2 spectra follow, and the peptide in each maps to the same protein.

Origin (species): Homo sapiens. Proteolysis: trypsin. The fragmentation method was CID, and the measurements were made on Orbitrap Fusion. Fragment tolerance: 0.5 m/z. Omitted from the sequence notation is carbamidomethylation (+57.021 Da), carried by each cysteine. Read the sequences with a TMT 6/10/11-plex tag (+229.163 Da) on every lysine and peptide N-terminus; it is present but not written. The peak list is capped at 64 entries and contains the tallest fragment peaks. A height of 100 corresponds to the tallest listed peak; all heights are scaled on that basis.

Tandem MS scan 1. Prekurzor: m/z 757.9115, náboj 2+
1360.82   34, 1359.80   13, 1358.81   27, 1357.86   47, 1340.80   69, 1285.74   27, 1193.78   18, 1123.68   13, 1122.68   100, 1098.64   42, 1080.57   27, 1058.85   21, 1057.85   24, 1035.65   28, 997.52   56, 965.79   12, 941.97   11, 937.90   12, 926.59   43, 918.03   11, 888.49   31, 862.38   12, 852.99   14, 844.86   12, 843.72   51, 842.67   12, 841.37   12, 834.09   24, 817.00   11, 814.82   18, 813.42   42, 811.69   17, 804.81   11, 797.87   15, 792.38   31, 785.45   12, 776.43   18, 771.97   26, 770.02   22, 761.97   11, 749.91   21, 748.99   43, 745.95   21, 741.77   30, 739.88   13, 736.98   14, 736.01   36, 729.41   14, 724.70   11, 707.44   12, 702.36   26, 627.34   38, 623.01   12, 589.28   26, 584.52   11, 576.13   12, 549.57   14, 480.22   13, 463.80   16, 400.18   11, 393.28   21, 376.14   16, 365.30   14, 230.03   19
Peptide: YSFWLATIER
ID confidence: 0.99
Alternatives: none close
Identified fragments:
| m/z | ion |
|---|---|
| 1122.68 | y9 |
| 1340.80 | b9 |
| 997.52 | b6 |
| 926.59 | b5 |
| 748.99 | prec-H2O++ |
| 1098.64 | b7 |
| 813.42 | b4 |
| 627.34 | b3 |
| 888.49 | y7 |
| 1035.65 | y8 |
| 1080.57 | b7-H2O |
| 702.36 | y6 |
| 589.28 | y5 |
| 393.28 | b1 |
| 1193.78 | b8-H2O |
| 365.30 | a1 |
| 1123.68 | y9 isotope |
| 480.22 | b2 |
| 785.45 | a4 |
| 400.18 | y3-NH3 |

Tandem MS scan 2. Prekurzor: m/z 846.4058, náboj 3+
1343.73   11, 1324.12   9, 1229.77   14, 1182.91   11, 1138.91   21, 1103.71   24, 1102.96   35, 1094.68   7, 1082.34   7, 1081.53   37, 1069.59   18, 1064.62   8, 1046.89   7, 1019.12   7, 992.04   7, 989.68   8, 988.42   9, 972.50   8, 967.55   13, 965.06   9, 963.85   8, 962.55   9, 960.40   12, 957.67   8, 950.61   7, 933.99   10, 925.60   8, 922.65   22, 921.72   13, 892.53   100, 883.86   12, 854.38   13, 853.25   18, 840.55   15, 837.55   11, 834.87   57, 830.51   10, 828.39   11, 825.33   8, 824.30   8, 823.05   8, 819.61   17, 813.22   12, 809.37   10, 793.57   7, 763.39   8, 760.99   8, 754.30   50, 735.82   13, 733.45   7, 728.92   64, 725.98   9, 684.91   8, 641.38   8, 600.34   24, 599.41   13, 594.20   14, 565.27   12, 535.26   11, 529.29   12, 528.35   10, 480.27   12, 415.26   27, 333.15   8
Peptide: STM[Oxidation]PFLFCNINNVCNFASR
ID confidence: 0.90
Alternatives: STMP[Oxidation]FLFCNINNVCNFASR (0.10)
Positional isomers that this scan does not fully resolve.
Identified fragments, assuming the first:
| m/z | ion |
|---|---|
| 892.53 | b13++ |
| 728.92 | b10++ |
| 754.30 | y6 |
| 1081.53 | y9 |
| 1102.96 | b16++ |
| 922.65 | b6 |
| 1138.91 | b17++ |
| 1069.59 | b7 |
| 853.25 | y7 |
| 840.55 | prec-H2O+++ |
| 594.20 | y5 |
| 1229.77 | b8 |
| 967.55 | y8 |
| 480.27 | y4 |
| 565.27 | b3 |
| 1343.73 | b9 |
| 809.37 | b5 |
| 725.98 | y12-H2O++ |
| 972.50 | b14++ |
| 333.15 | y3 |
| 1082.34 | y9 isotope |

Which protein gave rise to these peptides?
Collagen alpha-1(IV) chain (COL4A1, P02462).